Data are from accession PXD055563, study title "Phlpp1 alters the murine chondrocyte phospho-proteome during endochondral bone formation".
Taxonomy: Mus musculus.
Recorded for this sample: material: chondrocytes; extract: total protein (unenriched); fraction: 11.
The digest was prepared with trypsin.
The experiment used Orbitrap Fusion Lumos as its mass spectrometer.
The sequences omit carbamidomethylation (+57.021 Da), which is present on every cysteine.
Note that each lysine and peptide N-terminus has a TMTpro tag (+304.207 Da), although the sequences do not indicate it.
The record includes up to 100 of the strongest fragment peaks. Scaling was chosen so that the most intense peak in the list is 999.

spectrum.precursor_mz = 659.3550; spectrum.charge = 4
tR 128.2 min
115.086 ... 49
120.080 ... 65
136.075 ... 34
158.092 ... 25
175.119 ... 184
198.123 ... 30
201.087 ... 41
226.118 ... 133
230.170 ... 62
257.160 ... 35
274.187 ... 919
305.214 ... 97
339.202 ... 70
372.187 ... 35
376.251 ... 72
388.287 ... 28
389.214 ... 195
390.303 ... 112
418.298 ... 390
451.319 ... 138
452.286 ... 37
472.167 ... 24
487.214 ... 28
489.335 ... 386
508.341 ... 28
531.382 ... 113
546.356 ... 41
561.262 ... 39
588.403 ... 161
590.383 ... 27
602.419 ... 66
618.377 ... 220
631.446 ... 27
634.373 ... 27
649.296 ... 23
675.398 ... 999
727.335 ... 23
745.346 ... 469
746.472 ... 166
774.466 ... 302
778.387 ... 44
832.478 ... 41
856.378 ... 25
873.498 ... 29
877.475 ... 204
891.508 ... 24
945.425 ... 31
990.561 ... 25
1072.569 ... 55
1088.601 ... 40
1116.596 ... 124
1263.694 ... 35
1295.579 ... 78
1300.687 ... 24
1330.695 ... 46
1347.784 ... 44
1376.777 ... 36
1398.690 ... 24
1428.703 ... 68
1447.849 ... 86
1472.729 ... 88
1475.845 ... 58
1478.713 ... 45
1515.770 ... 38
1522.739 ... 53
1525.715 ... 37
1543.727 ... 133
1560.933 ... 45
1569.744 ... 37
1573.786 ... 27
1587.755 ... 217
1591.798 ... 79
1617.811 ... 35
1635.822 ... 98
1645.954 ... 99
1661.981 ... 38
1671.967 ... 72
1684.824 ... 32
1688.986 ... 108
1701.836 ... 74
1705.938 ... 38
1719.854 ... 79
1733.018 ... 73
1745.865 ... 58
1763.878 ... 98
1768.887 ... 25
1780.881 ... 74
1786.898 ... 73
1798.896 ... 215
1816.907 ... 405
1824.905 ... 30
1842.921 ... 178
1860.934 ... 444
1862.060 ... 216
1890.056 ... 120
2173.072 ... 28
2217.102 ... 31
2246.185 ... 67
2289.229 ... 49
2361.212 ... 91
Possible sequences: unknown
Precursor neutral mass: 2633.391 Da